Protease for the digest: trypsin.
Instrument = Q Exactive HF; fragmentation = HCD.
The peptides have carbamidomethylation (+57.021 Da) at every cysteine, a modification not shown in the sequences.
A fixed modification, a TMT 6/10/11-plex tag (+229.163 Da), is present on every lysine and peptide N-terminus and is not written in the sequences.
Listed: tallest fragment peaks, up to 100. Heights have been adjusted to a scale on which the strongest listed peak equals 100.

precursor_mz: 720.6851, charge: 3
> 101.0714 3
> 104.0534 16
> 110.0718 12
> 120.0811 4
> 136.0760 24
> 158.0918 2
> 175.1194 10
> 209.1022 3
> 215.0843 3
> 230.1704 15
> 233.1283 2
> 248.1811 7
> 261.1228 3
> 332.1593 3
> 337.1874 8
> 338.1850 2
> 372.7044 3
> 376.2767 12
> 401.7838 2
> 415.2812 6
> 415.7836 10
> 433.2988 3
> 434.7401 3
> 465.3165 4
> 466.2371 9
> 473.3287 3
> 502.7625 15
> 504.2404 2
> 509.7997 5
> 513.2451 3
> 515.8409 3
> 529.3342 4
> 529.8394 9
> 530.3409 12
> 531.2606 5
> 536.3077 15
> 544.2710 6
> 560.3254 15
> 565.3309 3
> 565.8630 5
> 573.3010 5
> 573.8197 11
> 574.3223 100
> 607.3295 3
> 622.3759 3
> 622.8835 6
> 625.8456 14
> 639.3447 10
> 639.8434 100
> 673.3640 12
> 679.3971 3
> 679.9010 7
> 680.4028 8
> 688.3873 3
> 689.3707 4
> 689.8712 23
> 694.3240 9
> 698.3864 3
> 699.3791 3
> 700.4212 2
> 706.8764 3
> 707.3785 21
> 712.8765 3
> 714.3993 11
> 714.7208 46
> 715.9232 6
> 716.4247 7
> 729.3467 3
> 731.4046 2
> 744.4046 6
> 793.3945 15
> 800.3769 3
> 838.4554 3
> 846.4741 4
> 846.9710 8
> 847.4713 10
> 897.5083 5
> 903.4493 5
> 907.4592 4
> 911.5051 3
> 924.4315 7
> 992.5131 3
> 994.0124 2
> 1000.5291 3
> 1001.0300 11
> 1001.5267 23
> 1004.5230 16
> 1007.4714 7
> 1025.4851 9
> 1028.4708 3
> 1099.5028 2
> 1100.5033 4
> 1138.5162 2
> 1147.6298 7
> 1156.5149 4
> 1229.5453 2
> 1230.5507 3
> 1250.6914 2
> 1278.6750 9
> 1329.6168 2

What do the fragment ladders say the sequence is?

The uncharged mass of the precursor at m/z 720.6851 (3+) is 2159.033 Da.

Stepping through the y ions from the C-terminus, beginning from water plus a proton (19.018):
y1 376.2767: +357.2589 = K(+229.16)
y2 536.3077: +160.0310 = C(+57.02)
y3 673.3640: +137.0563 = H
y4 744.4046: +71.0406 = A
y5 907.4592: +163.0546 = Y
y6 1004.5230: +97.0638 = P
Remainder from the last y ion to MH+: 1155.52 = an unassigned stretch

b ladder, starting at 1.007 for a proton, read from the N-terminus:
b ion 531.2606: +530.2533 = a gap (could be D + W, after taking off the terminal +229.16, in either order)
b ion 694.3240: +163.0634 = Y
b ion 793.3945: +99.0705 = V
b ion 924.4315: +131.0370 = M
b ion 1025.4851: +101.0536 = T
b ion 1156.5149: +131.0298 = M

That gives [530.2533 Da]YVMTMPYAHCK; these steps do not settle the rest.

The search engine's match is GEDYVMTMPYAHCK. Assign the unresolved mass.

530.2533 = [+229.1629]-GED (calculated 530.254)
Total: 2159.026 Da calculated, 2159.033 Da from the precursor.

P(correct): 0.99
Peak annotations:
104.0534: M immonium
110.0718: H immonium
136.0760: Y immonium
230.1704: whole tag
332.1593: PYA internal
337.1874: y3++
372.7044: y4++
376.2767: y1
502.7625: y6++
513.2451: b3-H2O
531.2606: b3
536.3077: y2
673.3640: y3
694.3240: b4
744.4046: y4
793.3945: b5
907.4592: y5
924.4315: b6
1004.5230: y6
1007.4714: b7-H2O
1025.4851: b7
1138.5162: b8-H2O
1156.5149: b8